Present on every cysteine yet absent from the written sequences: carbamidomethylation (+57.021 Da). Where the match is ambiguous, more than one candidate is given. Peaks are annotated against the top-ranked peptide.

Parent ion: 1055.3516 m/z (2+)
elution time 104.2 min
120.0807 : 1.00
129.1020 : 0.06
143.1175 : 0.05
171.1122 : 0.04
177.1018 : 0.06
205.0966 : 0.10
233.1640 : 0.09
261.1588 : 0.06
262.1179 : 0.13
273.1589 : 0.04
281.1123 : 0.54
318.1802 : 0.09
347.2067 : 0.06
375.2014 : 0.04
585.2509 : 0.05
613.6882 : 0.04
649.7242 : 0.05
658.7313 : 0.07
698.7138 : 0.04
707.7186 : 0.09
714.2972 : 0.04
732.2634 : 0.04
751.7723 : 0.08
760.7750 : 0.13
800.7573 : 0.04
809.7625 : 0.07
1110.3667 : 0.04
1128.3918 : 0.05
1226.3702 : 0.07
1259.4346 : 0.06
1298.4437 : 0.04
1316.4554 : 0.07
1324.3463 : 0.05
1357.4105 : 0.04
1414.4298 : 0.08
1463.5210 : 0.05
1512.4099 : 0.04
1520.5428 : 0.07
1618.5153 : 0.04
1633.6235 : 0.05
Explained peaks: 281.1123 (y2+), 1298.4437 (y11+), 1324.3463 (b10+), 1512.4099 (b12+), 585.2509 (b5-H3PO4+), 714.2972 (b6-H3PO4+), 1226.3702 (b10-H3PO4+), 613.6882 (b10-H3PO4++), 1357.4105 (b11-H3PO4+), 1414.4298 (b12-H3PO4+), 707.7186 (b12-H3PO4++), 1618.5153 (b14-H3PO4+), 809.7625 (b14-H3PO4++), 143.1175 (int. GL-CO), 171.1122 (int. GL), 177.1018 (int. GF-CO), 205.0966 (int. GF), 233.1640 (int. LF-CO), 261.1588 (int. LF), 262.1179 (int. GFG), 318.1802 (int. FGL), 375.2014 (int. GFGL), 120.0807 (immonium F)
Ranked matches:
1. KEES(ph)EES(ph)DDDMGFGLFD (confidence 0.90)
Calculated mass: 2108.6847 Da
Error: +1.9 ppm
Explained intensity: 74%
Bonds covered: 4 of 16
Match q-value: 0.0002
Precursor neutral mass: 2108.689 Da
Order taken from the database: K1-E6, S7-D10, M11-G12, F13-L15, F16-D17

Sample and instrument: The sample analysed here came from Homo sapiens. Experimental condition: strain: Nalm-6; material: leukaemia cells isolated from co-culture; health: acute lymphoblastic leukaemia; medium: RPMI 1640 with 10% FBS; extract: phosphopeptides (TiO2 enrichment). Proteolysis was carried out with trypsin. The mass spectrometer was Q Exactive.